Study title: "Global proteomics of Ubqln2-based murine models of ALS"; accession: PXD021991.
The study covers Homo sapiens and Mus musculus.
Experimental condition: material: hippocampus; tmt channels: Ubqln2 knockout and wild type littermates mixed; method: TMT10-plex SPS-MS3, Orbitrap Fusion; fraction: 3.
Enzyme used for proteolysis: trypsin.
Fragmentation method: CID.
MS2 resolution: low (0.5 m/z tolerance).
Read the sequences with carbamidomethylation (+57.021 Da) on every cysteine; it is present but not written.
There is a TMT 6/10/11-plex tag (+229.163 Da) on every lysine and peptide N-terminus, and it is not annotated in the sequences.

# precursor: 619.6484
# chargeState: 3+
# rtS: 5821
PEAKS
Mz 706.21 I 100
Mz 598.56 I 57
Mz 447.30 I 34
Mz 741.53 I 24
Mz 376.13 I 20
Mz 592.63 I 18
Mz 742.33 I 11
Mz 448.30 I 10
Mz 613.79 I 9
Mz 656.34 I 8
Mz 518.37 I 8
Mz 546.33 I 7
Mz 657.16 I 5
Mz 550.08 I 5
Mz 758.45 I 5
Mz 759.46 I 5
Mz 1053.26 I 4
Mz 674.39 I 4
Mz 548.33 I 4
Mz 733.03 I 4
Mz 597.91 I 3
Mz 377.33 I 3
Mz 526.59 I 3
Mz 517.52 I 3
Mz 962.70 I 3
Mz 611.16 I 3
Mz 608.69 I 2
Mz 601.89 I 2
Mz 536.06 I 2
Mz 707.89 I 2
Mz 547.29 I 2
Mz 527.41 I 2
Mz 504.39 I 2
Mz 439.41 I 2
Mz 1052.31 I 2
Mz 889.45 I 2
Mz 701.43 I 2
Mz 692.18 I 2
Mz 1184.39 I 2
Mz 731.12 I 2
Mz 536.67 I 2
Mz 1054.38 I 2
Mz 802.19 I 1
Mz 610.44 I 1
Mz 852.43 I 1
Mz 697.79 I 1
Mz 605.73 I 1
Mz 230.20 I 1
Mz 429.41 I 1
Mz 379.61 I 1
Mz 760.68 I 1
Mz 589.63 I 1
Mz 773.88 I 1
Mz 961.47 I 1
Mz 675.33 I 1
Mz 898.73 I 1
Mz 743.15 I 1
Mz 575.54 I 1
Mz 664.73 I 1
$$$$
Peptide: CEDPASYMQVAK
Confidence: 0.99
Close rivals: none in contention
Calculated mass: 1855.9214 Da; Mass error: +1.1 ppm; Taxon: Mus musculus; Order not fixed by the main ion series: C1-Y7
Explained peaks: [(376.13, "y1"), (447.30, "y2"), (448.30, "y2 iso1"), (526.59, "b7++"), (546.33, "y3"), (547.29, "y3 iso1"), (592.63, "b8++"), (613.79, "precursor-H2O+++"), (656.34, "b9++ or y4-H2O"), (674.39, "y4"), (675.33, "y4 iso1"), (706.21, "b10++"), (741.53, "b11++"), (1052.31, "b7")]